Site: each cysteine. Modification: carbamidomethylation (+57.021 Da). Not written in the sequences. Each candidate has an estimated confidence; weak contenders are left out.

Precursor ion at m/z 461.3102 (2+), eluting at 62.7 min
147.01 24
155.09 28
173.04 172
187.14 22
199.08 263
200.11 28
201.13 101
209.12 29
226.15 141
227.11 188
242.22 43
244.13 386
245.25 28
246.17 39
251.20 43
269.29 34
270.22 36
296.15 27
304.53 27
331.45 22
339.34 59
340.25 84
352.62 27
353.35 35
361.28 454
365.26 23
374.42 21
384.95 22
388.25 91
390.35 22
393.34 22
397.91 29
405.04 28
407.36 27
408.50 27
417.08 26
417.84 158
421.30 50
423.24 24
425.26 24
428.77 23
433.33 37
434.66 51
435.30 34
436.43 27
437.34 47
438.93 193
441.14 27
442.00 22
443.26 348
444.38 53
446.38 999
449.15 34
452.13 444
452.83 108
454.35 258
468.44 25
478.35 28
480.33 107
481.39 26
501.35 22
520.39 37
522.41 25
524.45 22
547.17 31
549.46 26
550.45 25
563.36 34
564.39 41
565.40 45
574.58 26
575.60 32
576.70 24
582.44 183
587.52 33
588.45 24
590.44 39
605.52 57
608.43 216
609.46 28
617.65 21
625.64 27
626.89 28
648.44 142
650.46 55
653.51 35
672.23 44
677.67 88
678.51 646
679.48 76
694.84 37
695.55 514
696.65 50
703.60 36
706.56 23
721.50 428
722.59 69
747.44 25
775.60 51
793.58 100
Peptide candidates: no peptide assigned

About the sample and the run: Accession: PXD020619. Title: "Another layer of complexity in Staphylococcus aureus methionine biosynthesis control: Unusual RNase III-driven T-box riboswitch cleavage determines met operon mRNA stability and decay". Origin (species): Staphylococcus aureus subsp. aureus str. Newman. Protease: trypsin. Precursors were fragmented using CID. MS2 resolution: low (0.5 m/z tolerance).